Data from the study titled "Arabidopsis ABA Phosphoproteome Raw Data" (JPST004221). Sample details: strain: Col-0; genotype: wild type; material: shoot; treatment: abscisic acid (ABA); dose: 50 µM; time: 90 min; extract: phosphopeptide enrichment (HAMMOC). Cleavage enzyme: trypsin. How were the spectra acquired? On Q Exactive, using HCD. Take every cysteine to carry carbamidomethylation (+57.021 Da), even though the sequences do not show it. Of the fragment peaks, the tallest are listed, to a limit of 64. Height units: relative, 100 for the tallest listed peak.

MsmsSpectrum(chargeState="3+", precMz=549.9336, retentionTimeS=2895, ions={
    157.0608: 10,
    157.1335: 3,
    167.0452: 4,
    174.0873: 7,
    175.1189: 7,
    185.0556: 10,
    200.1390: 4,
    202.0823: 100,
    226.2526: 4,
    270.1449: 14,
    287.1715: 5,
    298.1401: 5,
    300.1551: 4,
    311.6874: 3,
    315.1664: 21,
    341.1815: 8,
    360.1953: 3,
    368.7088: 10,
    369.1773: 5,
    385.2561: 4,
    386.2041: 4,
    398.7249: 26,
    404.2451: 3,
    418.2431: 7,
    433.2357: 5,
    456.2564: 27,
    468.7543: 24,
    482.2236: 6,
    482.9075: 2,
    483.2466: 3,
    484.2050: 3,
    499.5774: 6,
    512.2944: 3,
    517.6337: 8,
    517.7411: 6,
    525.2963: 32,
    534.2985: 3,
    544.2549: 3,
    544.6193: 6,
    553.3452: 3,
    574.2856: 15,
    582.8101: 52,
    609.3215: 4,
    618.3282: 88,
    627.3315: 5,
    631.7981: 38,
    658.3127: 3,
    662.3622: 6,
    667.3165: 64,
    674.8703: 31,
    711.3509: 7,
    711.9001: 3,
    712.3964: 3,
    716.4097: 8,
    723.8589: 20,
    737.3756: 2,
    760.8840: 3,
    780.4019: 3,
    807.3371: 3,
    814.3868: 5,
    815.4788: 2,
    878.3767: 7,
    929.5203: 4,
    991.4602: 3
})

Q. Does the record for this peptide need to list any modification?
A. Yes. Reportable: phosphorylation on S8.

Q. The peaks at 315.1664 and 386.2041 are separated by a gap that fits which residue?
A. The separation is 71.0377, consistent with alanine (A) at residue mass 71.0371.

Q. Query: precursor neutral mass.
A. 1646.779 Da [(m/z − 1.00728) × 3].

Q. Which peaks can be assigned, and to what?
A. 175.12 is y1 +R, 456.26 is y4 +PPS, 398.72 is y7(2+) +PSR, 482.22 is y8(2+) +S[+79.9663], 517.74 is y9(2+) +A, 574.29 is y10(2+) +L, 631.80 is y11(2+) +D, 667.32 is y12(2+) +A, 723.86 is y13(2+) +I, 482.91 is y13(3+), 202.08 is b2 +SN, 315.17 is b3 +I, 386.20 is b4 +A, 433.24 is y8-H3PO4(2+), 468.75 is y9-H3PO4(2+), 525.30 is y10-H3PO4(2+), 582.81 is y11-H3PO4(2+), 618.33 is y12-H3PO4(2+), 658.31 is y12-H2O(2+), 674.87 is y13-H3PO4(2+), 185.06 is b2-NH3, 298.14 is b3-NH3, 369.18 is b4-NH3, 484.21 is b5-NH3, 174.09 is a2, 287.17 is a3, 544.25 is precursor-NH3(3+), 300.16 is internal IAD, 483.25 is y13(3+)+i

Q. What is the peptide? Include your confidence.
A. SNIADLAS[+79.9663]PSRPPSR
Certainty: near certain